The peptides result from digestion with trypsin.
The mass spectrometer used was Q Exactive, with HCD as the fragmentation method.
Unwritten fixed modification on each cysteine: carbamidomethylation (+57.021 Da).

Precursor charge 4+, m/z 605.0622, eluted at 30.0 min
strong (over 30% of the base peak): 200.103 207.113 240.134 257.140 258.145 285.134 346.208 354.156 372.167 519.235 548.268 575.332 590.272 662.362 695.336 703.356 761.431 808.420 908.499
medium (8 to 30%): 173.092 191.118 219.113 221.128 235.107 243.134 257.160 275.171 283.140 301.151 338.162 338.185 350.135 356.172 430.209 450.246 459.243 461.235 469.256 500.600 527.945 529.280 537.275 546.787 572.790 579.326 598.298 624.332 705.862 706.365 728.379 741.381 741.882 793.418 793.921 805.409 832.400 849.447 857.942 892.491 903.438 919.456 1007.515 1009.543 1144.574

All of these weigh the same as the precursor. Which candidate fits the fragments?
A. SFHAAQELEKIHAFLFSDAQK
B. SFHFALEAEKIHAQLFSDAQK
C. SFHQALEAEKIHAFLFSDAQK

B, peptide SFHFALEAEKIHAQLFSDAQK.

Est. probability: 99%
Annotated peaks:
internal FA-CO 191.118
internal AQ 200.103
a2+ 207.113
internal FA 219.113
b2+ 235.107
internal LE 243.134
internal FH-CO 257.140
y2-H2O+ 257.160
y2-NH3+ 258.145
y2+ 275.171
internal FH 285.134
y3+ 346.208
internal FSD 350.135
b3-H2O+ 354.156
internal HFA 356.172
b3+ 372.167
internal IHAQ 450.246
y4+ 461.235
internal HFAL 469.256
b4+ 519.235
y14+++ 529.280
b14+++ 537.275
y5+ 548.268
y10++ 572.790
b5+ 590.272
y6+ 695.336
b6+ 703.356
b12++ 705.862
b12++ iso1 706.365
y19+++ 728.379
b13++ 741.381
b13++ iso1 741.882
y14++ 793.418
y14++ iso1 793.921
b14++ 805.409
y7+ 808.420
b7+ 832.400
y15++ 857.942
b8+ 903.438
y8-NH3+ 919.456
y9+ 1007.515
y10+ 1144.574